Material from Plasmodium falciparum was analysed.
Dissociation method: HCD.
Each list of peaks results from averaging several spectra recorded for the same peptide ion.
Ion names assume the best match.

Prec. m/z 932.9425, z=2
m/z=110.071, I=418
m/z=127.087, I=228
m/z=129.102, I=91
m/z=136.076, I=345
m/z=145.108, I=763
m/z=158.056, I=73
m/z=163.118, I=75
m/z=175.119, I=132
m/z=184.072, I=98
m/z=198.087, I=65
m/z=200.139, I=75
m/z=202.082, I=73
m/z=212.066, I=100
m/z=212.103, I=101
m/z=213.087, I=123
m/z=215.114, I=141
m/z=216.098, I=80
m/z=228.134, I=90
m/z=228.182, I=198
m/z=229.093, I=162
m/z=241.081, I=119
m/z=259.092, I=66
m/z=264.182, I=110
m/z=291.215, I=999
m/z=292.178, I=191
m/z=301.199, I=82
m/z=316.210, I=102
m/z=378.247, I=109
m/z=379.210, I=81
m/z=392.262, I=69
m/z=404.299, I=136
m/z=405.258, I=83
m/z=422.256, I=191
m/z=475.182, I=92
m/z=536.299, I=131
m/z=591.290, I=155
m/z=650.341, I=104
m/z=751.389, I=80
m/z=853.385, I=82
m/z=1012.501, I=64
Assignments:
- y1 +K[+144.1021], 291.22
- y2 +M, 422.26
- y3 +N, 536.30
- y4 +N, 650.34
- y5 +T, 751.39
- y7 +FN, 1012.50
- b1 +[+144.1021]-F, 292.18
- b2 +S, 379.21
- b4 +PD, 591.29
- b6 +FD, 853.39
- a1, 264.18
- PDFD internal, 475.18
- intact tag, 145.11
Plausible peptides: {"[+144.1021]-FSPDFDFNTNNMK[+144.1021]": 0.99}
PTMs: an iTRAQ 4-plex tag on the N-terminus and an iTRAQ 4-plex tag on K13; Molecular formula: C78[13C]6H121N19[15N]2O25S; Explained intensity: 47%